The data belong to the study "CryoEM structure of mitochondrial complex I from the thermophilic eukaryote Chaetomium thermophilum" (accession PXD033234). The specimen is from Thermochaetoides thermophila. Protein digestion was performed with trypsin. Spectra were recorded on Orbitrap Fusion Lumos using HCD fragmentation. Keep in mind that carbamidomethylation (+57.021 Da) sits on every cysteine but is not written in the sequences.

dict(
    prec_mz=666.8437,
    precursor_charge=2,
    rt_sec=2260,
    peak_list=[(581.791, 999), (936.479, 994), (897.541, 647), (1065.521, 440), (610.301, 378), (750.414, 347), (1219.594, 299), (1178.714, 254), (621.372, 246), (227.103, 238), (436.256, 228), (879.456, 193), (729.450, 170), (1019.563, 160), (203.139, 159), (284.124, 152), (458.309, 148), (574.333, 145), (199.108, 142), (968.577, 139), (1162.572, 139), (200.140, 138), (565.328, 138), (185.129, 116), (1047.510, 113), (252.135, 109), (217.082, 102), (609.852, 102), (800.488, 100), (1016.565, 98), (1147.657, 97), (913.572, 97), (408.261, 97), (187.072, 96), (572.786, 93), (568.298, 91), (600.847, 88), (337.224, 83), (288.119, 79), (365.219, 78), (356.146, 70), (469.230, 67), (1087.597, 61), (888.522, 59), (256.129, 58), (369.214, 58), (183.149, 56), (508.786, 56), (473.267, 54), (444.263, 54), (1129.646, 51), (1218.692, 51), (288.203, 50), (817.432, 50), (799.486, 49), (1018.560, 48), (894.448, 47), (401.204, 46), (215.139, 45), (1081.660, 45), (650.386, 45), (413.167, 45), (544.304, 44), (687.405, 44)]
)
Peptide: IGPEGEEYGLLR
How sure: secure
Modifications: none | Monoisotopic mass: 1331.6721 Da | Intensity explained: 52% | Bonds covered: 9 of 11 | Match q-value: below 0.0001 | Protein match: Pentatricopeptide repeat protein (CTHT_0009380, G0S0B0) | Neutral mass: 1331.673 Da | Order taken from the database: G9-L10, L11-R12
Ions assigned: 288.203: y2 +LR; 458.309: y4 +GL; 621.372: y5 +Y; 750.414: y6 +E; 879.456: y7 +E; 936.479: y8 +G; 1065.521: y9 +E; 1162.572: y10 +P; 581.791: y10(2+); 1219.594: y11 +G; 610.301: y11(2+); 1047.510: y9-H2O; 572.786: y10-H2O(2+); 187.072: internal EG; 199.108: internal PE-CO; 227.103: internal PE; 284.124: internal GPE; 413.167: internal PEGE